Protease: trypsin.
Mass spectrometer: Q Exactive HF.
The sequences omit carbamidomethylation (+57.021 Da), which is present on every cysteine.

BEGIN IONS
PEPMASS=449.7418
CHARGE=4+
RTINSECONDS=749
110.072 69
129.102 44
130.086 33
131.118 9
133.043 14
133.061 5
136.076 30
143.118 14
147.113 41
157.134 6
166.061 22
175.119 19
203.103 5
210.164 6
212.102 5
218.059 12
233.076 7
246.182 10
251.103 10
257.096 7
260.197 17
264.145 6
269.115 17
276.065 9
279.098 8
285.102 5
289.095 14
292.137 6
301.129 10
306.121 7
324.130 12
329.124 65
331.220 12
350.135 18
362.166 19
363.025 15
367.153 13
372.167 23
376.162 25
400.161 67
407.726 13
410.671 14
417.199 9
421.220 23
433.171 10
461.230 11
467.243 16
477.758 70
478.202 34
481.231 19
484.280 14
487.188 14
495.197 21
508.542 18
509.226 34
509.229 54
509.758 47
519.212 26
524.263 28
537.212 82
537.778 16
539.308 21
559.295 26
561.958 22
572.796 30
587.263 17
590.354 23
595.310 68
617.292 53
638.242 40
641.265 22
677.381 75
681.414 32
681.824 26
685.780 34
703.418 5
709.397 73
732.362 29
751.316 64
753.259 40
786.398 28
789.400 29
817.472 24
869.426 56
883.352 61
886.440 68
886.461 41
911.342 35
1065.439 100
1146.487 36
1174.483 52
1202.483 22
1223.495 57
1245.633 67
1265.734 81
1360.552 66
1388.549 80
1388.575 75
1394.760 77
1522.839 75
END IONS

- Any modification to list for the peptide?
  Nope.

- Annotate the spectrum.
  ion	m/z
y12	1265.734
y13	1394.760
y7	677.381
y15	1522.839
Imm-H	110.072
b12-18	1245.633
y1-18	129.102
y1	147.113
y1-17	130.086
b7	786.398
y6	590.354
y2	260.197
Imm-C(cam)	133.043
y8^2	407.726

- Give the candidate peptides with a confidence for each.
  * LCGAEVRPVHSGTATLK | almost certain

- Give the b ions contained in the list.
  b7.

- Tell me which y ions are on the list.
  y1, y2, y6, y7, y8, y12, y13 and y15.

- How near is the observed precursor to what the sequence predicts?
  Error in ppm: -1.6 (calculated m/z 449.7425).

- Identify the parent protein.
  Tryptophan synthase (CHLRE_03g161400v5, A8IFZ9), residues 207 to 223.